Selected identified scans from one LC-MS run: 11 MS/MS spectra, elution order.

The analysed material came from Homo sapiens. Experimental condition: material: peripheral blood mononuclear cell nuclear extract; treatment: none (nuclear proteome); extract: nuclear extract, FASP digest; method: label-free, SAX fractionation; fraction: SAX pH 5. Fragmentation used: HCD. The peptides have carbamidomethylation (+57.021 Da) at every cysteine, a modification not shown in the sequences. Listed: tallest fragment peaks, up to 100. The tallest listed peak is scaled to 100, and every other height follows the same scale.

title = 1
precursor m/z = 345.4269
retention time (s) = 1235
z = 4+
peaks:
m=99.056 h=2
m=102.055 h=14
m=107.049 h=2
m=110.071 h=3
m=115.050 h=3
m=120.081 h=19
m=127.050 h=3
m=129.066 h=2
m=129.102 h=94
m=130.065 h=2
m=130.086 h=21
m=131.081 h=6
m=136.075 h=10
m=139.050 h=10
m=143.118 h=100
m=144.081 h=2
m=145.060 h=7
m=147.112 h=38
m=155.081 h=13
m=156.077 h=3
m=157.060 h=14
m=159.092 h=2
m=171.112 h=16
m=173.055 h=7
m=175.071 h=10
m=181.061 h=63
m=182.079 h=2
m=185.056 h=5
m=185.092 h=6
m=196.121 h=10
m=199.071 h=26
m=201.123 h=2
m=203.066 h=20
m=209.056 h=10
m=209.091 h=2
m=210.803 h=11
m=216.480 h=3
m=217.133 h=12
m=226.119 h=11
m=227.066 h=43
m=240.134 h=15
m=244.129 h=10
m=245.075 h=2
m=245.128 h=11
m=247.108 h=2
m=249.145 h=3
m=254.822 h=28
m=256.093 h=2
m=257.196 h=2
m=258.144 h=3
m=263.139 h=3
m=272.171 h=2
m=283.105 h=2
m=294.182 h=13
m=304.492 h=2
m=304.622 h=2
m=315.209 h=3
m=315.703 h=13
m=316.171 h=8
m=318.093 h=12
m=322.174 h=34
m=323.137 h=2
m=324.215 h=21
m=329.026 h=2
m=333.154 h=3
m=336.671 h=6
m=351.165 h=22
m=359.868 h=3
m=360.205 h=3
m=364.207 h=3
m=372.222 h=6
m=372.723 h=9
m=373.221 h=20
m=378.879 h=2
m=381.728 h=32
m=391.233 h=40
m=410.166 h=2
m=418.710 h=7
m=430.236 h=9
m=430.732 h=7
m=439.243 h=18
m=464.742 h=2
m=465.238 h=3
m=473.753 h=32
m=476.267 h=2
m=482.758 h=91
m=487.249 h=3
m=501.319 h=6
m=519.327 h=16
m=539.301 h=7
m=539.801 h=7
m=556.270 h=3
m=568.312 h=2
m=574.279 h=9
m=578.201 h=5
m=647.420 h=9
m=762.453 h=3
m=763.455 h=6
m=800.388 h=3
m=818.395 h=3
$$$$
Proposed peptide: EDGLSDDKKPFK
Posterior probability: 0.99
Other possibilities: none found
Modifications: none
Monoisotopic mass: 1377.6776 Da
Matched peaks:
102.055 → a1
120.081 → imm. F
129.102 → y1-H2O
130.086 → y1-NH3
143.118 → internal GL-CO
145.060 → internal DG-CO
147.112 → y1
171.112 → internal GL
173.055 → internal DG
175.071 → internal SD-CO
185.056 → internal SD-H2O
196.121 → y3++
201.123 → internal LS
203.066 → internal SD
216.480 → y5+++
217.133 → internal PF-CO
227.066 → b2-H2O
240.134 → internal GLS-H2O
244.129 → internal DK
245.075 → b2
245.128 → internal PF
254.822 → y6+++
257.196 → internal KK
258.144 → internal GLS
294.182 → y2
315.703 → y5-NH3++
318.093 → internal SDD
322.174 → y8+++
324.215 → y5++
359.868 → y9+++
360.205 → y9+++ M+1
372.222 → internal DKK
372.723 → y6-H2O++
373.221 → y6-NH3++
378.879 → y10+++
381.728 → y6++
391.233 → y3
430.236 → y7-H2O++
430.732 → y7-NH3++
439.243 → y7++
473.753 → y8-H2O++
482.758 → y8++
487.249 → internal DDKK
501.319 → y4-H2O
519.327 → y4
539.301 → y9++
539.801 → y9++ M+1
647.420 → y5
762.453 → y6

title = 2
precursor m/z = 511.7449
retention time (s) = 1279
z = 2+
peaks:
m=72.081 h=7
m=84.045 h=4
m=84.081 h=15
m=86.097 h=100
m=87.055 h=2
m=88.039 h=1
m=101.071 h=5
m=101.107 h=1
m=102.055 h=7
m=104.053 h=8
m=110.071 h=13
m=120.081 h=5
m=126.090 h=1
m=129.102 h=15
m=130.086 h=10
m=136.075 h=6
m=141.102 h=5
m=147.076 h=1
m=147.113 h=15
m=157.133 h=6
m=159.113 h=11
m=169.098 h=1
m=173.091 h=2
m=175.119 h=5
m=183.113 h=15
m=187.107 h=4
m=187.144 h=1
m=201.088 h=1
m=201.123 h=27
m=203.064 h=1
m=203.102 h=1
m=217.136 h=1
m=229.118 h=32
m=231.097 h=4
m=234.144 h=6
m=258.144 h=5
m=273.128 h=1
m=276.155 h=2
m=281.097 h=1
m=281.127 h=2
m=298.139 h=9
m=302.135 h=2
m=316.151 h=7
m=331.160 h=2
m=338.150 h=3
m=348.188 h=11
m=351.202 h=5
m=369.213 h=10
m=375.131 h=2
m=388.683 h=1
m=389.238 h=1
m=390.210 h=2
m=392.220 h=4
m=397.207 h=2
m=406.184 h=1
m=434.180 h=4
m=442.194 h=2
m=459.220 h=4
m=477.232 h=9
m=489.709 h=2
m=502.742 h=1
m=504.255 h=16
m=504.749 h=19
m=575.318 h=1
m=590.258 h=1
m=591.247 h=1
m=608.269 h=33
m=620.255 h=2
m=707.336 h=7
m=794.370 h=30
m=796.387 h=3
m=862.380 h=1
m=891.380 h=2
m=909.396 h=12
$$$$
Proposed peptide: LDSVMENSK
Posterior probability: 0.99
Other possibilities: none found
Modifications: none
Monoisotopic mass: 1021.4750 Da
Matched peaks:
72.081 → imm. V
84.045 → imm. E-H2O
84.081 → imm. K-NH3
86.097 → imm. L/I
87.055 → imm. N
88.039 → imm. D
101.107 → imm. K
102.055 → imm. E
104.053 → imm. M
129.102 → y1-H2O
130.086 → y1-NH3
147.113 → y1
159.113 → internal SV-CO
169.098 → internal SV-H2O
187.107 → internal SV
201.123 → a2
203.064 → internal DS
229.118 → b2
234.144 → y2
298.139 → b3-H2O
302.135 → internal DSV
316.151 → b3
331.160 → y3-NH3
348.188 → y3
375.131 → internal MEN
388.683 → y7-H2O++
397.207 → b4-H2O
459.220 → y4-H2O
477.232 → y4
502.742 → parent-H2O++
590.258 → y5-H2O
591.247 → y5-NH3
608.269 → y5
707.336 → y6
794.370 → y7
891.380 → y8-H2O
909.396 → y8

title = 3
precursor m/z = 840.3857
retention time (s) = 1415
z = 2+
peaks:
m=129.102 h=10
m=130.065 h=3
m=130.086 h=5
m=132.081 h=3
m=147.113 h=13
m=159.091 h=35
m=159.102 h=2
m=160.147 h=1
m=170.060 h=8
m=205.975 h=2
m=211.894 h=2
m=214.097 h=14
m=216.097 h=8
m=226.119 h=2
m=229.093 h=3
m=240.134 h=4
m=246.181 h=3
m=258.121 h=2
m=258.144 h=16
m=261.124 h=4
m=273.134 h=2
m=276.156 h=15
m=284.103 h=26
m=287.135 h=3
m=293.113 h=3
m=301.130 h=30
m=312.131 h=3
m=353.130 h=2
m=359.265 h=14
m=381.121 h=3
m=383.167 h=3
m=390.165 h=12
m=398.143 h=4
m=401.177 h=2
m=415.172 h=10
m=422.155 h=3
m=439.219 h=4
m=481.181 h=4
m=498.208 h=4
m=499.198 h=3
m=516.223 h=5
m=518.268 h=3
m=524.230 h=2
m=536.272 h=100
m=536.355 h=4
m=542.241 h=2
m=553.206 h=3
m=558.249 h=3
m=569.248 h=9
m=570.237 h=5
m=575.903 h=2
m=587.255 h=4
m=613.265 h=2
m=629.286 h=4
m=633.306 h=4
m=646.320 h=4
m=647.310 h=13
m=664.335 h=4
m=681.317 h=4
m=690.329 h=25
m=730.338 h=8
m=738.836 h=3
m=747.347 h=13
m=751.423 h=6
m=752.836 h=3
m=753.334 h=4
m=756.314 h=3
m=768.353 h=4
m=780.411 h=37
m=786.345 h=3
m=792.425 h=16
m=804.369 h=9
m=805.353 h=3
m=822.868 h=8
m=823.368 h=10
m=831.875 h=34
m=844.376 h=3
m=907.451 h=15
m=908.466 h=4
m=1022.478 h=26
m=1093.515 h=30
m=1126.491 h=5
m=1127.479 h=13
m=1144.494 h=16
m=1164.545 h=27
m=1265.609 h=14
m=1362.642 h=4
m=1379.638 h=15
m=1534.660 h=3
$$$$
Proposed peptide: WNNTAADDKQPYEK
Posterior probability: 0.99
Other possibilities: none found
Modifications: none
Monoisotopic mass: 1678.7587 Da
Matched peaks:
129.102 → y1-H2O
130.086 → y1-NH3
147.113 → y1
159.091 → imm. W
216.097 → internal NT
226.119 → internal QP
229.093 → internal NN
258.144 → y2-H2O
261.124 → internal PY
273.134 → a2
276.156 → y2
284.103 → b2-NH3
287.135 → internal NTA
293.113 → internal YE
301.130 → b2
390.165 → internal PYE
398.143 → b3-NH3
401.177 → internal NNTA
415.172 → b3
439.219 → y3
498.208 → b4-H2O
499.198 → b4-NH3
516.223 → b4
518.268 → y4-H2O
536.272 → y4
569.248 → b5-H2O
570.237 → b5-NH3
587.255 → b5
633.306 → y11++
646.320 → y5-H2O
647.310 → y5-NH3
664.335 → y5
681.317 → y12-H2O++
690.329 → y12++
738.836 → y13-NH3++
747.347 → y13++
792.425 → y6
831.875 → parent-NH3++
907.451 → y7
1022.478 → y8
1093.515 → y9
1126.491 → b10-H2O
1127.479 → b10-NH3
1144.494 → b10
1164.545 → y10
1265.609 → y11
1379.638 → y12

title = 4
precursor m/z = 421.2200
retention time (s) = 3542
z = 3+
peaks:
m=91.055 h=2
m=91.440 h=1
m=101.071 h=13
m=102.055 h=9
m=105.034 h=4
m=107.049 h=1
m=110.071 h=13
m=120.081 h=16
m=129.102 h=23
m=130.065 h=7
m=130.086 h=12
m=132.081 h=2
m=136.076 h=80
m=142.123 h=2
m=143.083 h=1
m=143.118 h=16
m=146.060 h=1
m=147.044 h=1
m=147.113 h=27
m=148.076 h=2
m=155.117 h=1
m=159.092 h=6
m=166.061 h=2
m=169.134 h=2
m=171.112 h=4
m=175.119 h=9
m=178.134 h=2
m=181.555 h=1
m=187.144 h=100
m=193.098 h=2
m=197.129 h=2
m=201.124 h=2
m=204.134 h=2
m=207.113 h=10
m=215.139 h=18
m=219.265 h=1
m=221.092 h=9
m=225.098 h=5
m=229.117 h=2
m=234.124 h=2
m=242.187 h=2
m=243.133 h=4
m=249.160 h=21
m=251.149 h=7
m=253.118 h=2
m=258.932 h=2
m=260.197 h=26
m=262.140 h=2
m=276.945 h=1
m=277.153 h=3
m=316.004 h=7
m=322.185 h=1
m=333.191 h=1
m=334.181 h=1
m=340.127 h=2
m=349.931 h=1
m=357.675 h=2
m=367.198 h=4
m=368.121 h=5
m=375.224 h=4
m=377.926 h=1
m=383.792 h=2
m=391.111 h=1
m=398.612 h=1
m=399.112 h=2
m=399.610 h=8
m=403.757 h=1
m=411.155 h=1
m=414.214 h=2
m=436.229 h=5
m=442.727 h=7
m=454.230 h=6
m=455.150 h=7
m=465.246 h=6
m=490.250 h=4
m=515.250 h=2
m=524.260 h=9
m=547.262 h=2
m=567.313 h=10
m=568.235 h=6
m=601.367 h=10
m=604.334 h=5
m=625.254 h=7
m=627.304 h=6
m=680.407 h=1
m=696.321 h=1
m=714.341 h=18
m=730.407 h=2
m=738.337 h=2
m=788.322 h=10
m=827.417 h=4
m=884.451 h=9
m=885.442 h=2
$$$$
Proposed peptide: TLYGISHDDLK
Posterior probability: 0.99
Other possibilities: none found
Modifications: none
Monoisotopic mass: 1260.6350 Da
Matched peaks:
110.071 → imm. H
129.102 → y1-H2O
130.086 → y1-NH3
136.076 → imm. Y
143.118 → internal GI-CO
147.113 → y1
171.112 → internal GI
187.144 → a2
193.098 → internal YG-CO
197.129 → b2-H2O
201.124 → internal IS
215.139 → b2
221.092 → internal YG
225.098 → internal SH
229.117 → internal DL
242.187 → y2-H2O
249.160 → internal LY-CO
260.197 → y2
277.153 → internal LY
340.127 → internal SHD
357.675 → y6++
368.121 → internal HDD
375.224 → y3
414.214 → y7++
442.727 → y8++
455.150 → internal SHDD
490.250 → y4
515.250 → y9-H2O++
524.260 → y9++
627.304 → y5
714.341 → y6
884.451 → y8

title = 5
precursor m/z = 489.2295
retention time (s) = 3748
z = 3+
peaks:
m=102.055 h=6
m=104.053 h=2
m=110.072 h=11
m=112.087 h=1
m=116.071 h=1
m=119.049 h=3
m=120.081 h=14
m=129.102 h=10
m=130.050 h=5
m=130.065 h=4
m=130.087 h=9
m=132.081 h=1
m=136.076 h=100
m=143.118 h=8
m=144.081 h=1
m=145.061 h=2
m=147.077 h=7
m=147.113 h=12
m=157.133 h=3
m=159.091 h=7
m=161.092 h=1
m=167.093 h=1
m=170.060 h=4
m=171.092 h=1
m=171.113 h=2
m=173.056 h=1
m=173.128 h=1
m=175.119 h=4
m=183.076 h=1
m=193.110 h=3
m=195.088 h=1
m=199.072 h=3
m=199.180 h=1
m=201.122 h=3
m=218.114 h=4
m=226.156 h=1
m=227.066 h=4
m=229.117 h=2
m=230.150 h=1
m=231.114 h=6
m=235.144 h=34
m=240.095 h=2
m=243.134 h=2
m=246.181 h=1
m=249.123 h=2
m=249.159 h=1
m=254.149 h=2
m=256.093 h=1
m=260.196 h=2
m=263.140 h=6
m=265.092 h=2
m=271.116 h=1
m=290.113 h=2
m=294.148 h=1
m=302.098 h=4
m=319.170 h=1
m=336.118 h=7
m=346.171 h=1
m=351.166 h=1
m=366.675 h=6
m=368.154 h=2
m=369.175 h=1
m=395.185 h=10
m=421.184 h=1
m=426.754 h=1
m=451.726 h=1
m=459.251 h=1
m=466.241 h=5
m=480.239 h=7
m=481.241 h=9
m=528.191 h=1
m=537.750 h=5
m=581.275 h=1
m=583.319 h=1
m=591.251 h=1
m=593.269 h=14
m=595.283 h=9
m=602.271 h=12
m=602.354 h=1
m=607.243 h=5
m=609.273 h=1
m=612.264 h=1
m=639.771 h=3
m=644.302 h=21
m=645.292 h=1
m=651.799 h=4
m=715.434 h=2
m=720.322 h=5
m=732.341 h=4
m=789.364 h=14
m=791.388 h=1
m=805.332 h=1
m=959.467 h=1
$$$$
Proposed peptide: YVEDGIGHEFSGR
Posterior probability: 0.99
Other possibilities: none found
Modifications: none
Monoisotopic mass: 1464.6634 Da
Matched peaks:
102.055 → imm. E
110.072 → imm. H
112.087 → imm. R-NH3
120.081 → imm. F
136.076 → imm. Y
143.118 → internal GI-CO
145.061 → internal SG
167.093 → internal GH-CO
171.113 → internal GI
173.056 → internal DG
175.119 → y1
195.088 → internal GH
201.122 → internal VE-CO
229.117 → internal VE
235.144 → a2
263.140 → b2
302.098 → internal EDG
319.170 → y3
366.675 → y6++
395.185 → y7++
451.726 → y8++
466.241 → y4
480.239 → y9++
537.750 → y10++
593.269 → y11-H2O++
595.283 → y5
602.271 → y11++
732.341 → y6
789.364 → y7
959.467 → y9

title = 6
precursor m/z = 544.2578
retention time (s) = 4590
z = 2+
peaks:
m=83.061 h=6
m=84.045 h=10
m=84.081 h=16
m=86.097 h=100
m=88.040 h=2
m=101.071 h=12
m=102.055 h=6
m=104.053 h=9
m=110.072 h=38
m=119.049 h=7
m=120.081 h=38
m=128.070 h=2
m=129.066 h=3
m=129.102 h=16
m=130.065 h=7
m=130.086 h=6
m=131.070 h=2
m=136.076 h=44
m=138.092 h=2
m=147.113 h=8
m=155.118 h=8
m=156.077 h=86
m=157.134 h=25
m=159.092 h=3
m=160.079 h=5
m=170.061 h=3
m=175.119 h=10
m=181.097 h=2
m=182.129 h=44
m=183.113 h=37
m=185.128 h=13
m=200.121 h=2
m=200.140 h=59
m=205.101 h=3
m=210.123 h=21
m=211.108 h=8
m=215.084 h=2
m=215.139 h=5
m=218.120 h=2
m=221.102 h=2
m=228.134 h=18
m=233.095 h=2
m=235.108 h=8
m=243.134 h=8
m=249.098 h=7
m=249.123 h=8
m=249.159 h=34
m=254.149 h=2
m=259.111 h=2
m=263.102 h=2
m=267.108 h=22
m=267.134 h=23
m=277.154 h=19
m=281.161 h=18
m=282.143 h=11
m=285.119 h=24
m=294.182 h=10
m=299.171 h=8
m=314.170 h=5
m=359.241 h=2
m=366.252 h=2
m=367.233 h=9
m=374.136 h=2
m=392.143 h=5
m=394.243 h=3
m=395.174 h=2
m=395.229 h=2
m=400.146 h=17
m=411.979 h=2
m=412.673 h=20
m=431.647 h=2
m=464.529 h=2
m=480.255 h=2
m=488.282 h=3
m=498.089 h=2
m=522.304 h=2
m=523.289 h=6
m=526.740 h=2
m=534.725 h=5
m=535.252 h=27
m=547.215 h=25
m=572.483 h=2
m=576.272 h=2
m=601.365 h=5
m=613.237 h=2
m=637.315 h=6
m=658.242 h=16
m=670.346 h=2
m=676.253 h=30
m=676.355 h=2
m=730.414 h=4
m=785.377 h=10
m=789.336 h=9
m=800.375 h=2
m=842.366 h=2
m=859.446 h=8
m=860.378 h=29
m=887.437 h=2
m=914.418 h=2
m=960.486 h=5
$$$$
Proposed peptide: QVAIEFDEH
Posterior probability: 0.99
Other possibilities: none found
Modifications: none
Monoisotopic mass: 1086.4982 Da
Matched peaks:
84.045 → imm. E-H2O
86.097 → imm. L/I
88.040 → imm. D
101.071 → a1
102.055 → imm. E
110.072 → imm. H
120.081 → imm. F
156.077 → y1
157.134 → internal AI-CO
185.128 → internal AI
200.140 → a2
210.123 → b2-H2O
211.108 → b2-NH3
215.139 → internal IE-CO
228.134 → b2
235.108 → internal FD-CO
243.134 → internal IE
263.102 → internal FD
267.108 → y2-H2O
281.161 → b3-H2O
282.143 → b3-NH3
285.119 → y2
299.171 → b3
314.170 → internal AIE
374.136 → internal EFD-H2O
392.143 → internal EFD
394.243 → b4-H2O
395.174 → y6++
395.229 → b4-NH3
400.146 → y3
523.289 → b5-H2O
535.252 → parent-H2O++
547.215 → y4
658.242 → y5-H2O
676.253 → y5
785.377 → b7-H2O
789.336 → y6
842.366 → y7-H2O
860.378 → y7
914.418 → b8-H2O

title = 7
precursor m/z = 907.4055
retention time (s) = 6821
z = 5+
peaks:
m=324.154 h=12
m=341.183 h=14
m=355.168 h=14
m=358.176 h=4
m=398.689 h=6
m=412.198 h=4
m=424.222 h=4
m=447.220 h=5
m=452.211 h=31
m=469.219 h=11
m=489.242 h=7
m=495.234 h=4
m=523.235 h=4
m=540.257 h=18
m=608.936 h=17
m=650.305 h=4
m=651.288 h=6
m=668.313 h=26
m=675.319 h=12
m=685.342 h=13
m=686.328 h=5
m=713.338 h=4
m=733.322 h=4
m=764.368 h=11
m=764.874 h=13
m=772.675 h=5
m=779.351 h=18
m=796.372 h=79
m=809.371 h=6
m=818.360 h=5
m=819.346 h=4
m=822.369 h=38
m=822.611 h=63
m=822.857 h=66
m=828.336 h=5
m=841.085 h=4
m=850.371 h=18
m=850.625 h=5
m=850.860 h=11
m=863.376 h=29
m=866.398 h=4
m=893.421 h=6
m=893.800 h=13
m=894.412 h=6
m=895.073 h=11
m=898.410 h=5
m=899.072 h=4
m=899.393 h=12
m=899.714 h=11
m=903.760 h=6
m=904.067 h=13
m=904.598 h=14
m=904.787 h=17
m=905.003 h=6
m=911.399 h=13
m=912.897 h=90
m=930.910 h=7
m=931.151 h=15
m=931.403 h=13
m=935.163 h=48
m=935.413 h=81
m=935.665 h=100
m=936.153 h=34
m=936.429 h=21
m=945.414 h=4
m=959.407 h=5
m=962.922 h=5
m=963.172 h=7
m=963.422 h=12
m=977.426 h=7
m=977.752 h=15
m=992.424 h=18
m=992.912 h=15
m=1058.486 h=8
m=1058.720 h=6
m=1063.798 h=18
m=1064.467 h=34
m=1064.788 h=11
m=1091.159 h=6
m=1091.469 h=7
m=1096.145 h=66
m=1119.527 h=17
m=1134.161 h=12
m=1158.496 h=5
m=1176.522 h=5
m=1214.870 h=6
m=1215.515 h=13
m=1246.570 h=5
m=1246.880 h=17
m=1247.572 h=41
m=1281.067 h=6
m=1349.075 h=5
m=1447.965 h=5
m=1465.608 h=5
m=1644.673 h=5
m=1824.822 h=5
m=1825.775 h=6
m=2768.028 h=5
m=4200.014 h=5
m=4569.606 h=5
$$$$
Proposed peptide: APWGQQQPPEQPPYPHHQGGPPHCPPWNNSHEGMWGEQR
Posterior probability: 0.90
Other possibilities: none found
Modifications: only the fixed ones
Monoisotopic mass: 4531.9889 Da
Matched peaks:
324.154 → internal PPE
358.176 → internal PPY
412.198 → b4
452.211 → internal QPPE
469.219 → internal PWGQ
489.242 → y4
495.234 → internal PYPH
523.235 → b5-NH3
540.257 → b5
608.936 → y15+++
650.305 → b6-H2O
651.288 → b6-NH3
668.313 → b6
675.319 → y5
772.675 → y19+++
779.351 → b7-NH3
796.372 → b7
863.376 → y7
893.421 → b8
912.897 → y15++
992.424 → y8
992.912 → y16++
1063.798 → y27+++
1096.145 → y28+++
1119.527 → b10
1158.496 → y19++
1215.515 → y21++
1247.572 → b11

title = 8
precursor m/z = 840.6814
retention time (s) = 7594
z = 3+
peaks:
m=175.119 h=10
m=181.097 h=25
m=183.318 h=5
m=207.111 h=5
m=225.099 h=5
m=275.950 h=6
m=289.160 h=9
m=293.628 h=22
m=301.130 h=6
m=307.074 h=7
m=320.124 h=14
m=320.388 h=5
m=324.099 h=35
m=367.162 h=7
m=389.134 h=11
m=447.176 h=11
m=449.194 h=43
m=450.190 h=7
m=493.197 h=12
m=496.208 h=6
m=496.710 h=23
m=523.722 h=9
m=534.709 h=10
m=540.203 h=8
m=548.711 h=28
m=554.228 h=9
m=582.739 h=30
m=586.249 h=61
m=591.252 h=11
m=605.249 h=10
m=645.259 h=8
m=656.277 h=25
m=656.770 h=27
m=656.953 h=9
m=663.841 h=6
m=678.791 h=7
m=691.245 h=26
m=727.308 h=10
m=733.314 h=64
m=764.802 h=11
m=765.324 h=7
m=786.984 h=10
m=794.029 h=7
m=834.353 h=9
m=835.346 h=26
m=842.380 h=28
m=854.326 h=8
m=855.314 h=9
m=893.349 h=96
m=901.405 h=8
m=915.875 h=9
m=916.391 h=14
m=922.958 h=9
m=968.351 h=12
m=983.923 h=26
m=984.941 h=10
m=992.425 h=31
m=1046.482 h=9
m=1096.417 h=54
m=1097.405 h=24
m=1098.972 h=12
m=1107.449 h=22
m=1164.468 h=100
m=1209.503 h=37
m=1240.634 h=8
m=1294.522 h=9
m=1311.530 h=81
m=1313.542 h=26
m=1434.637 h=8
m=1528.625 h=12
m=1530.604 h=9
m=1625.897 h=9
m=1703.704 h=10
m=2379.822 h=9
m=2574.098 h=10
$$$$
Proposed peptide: YCETHYNQLFGDVCFHCNR
Posterior probability: 0.99
Other possibilities: none found
Modifications: only the fixed ones
Monoisotopic mass: 2519.0205 Da
Matched peaks:
175.119 → y1
225.099 → y3++
289.160 → y2
293.628 → y4++
301.130 → internal HY
320.124 → internal FGD
324.099 → b2
367.162 → y5++
447.176 → y6++
449.194 → y3
496.710 → y7++
540.203 → b8-NH3++
548.711 → b8++
554.228 → y8++
582.739 → y9++
586.249 → y4
605.249 → b9++
656.277 → y10++
678.791 → b10++
691.245 → b5
733.314 → y5
764.802 → b12++
854.326 → b6
893.349 → y6
968.351 → b7
983.923 → y15++
992.425 → y7
1096.417 → b8
1098.972 → y17++
1107.449 → y8
1164.468 → y9
1209.503 → b9
1294.522 → y10-NH3
1311.530 → y10
1528.625 → b12

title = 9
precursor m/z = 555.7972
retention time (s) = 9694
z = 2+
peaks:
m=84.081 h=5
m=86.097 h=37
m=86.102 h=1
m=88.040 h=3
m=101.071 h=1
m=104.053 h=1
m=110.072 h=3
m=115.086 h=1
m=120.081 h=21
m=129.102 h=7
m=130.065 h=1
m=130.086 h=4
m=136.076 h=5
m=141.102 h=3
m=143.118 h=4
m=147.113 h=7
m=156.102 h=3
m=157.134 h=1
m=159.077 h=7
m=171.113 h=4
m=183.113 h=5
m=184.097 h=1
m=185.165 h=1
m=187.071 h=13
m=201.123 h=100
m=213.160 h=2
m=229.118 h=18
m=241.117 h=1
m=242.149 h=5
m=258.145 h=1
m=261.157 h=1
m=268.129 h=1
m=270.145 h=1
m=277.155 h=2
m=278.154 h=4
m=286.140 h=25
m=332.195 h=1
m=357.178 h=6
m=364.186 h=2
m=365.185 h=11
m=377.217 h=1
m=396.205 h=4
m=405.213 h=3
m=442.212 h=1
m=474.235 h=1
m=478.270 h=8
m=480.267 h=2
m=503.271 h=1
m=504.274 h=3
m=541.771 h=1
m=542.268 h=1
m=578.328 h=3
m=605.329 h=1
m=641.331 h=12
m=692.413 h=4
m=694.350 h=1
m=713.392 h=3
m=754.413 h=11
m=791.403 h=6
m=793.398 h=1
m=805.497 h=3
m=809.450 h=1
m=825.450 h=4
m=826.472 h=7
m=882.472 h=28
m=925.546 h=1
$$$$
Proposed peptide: DLGALYLSMK
Posterior probability: 0.99
Other possibilities: none found
Modifications: none
Monoisotopic mass: 1109.5791 Da
Matched peaks:
84.081 → imm. K-NH3
86.097 → imm. L/I
88.040 → a1
104.053 → imm. M
129.102 → y1-H2O
130.086 → y1-NH3
136.076 → imm. Y
143.118 → internal LG-CO
147.113 → y1
171.113 → internal LG
201.123 → a2
229.118 → b2
242.149 → internal LGA
258.145 → a3
268.129 → b3-H2O
277.155 → internal LY
278.154 → y2
286.140 → b3
357.178 → b4
364.186 → internal YLS
365.185 → y3
405.213 → internal GALY
478.270 → y4
641.331 → y5
754.413 → y6
825.450 → y7
882.472 → y8

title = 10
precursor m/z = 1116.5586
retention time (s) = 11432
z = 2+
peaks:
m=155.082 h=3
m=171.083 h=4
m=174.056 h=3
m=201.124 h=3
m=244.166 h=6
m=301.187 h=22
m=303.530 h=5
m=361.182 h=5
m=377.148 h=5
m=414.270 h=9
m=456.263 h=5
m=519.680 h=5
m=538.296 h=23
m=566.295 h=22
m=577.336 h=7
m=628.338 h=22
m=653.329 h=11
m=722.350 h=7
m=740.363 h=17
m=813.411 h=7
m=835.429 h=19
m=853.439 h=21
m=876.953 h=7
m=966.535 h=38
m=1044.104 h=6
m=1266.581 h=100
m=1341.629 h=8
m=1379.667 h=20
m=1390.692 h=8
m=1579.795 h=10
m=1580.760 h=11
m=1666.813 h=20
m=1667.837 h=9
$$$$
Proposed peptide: VISEHSSLLPQDMMSYIGPK
Posterior probability: 0.90
Other possibilities: none found
Modifications: none
Monoisotopic mass: 2231.0966 Da
Matched peaks:
155.082 → internal GP
201.124 → internal IS
244.166 → y2
301.187 → y3
414.270 → y4
538.296 → a5
566.295 → b5
577.336 → y5
653.329 → b6
722.350 → b7-H2O
740.363 → b7
835.429 → b8-H2O
853.439 → b8
966.535 → b9
1266.581 → y11
1379.667 → y12
1579.795 → y14
1666.813 → y15

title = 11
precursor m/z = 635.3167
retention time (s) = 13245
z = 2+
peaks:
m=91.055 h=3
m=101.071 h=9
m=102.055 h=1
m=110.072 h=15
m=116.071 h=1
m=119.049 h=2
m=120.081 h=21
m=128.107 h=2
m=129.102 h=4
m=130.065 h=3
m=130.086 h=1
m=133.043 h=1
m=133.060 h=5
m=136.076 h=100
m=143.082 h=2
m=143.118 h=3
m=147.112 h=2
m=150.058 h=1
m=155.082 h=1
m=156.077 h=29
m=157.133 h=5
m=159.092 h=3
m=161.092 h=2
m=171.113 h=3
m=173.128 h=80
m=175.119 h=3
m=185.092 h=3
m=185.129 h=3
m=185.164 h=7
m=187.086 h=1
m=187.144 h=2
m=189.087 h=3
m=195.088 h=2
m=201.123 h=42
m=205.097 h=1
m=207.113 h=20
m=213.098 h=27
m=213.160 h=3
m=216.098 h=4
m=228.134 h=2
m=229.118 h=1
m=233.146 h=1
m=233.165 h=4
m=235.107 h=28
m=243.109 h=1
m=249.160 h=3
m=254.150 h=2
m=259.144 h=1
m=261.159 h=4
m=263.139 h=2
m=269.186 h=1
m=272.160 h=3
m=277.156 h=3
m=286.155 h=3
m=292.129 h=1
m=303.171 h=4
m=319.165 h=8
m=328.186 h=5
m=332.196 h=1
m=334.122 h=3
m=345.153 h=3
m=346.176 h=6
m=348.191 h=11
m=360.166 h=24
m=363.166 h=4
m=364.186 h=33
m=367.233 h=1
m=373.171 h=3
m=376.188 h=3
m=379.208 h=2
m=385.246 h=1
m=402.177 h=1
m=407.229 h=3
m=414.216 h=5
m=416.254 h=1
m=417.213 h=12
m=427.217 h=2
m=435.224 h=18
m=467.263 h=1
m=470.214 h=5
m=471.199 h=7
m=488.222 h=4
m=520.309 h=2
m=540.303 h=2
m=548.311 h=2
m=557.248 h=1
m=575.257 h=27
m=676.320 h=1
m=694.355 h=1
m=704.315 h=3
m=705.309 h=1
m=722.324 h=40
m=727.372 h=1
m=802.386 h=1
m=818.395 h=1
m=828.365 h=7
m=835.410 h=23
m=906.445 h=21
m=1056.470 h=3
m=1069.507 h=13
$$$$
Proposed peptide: SLYALFSQFGH
Posterior probability: 0.99
Other possibilities: none found
Modifications: none
Monoisotopic mass: 1268.6190 Da
Matched peaks:
101.071 → imm. Q
110.072 → imm. H
120.081 → imm. F
136.076 → imm. Y
156.077 → y1
157.133 → internal AL-CO
173.128 → a2
185.129 → internal AL
195.088 → y2-H2O
201.123 → b2
205.097 → internal FG
207.113 → internal YA-CO
213.098 → y2
216.098 → internal SQ
233.165 → internal LF-CO
235.107 → internal YA
249.160 → internal LY-CO
261.159 → internal LF
277.156 → internal LY
332.196 → internal ALF
345.153 → internal FSQ-H2O
346.176 → b3-H2O
348.191 → internal LYA
360.166 → y3
363.166 → internal FSQ
364.186 → b3
407.229 → a4
417.213 → b4-H2O
435.224 → b4
470.214 → y4-H2O
471.199 → y4-NH3
488.222 → y4
520.309 → a5
548.311 → b5
557.248 → y5-H2O
575.257 → y5
704.315 → y6-H2O
722.324 → y6
835.410 → y7
906.445 → y8
1069.507 → y9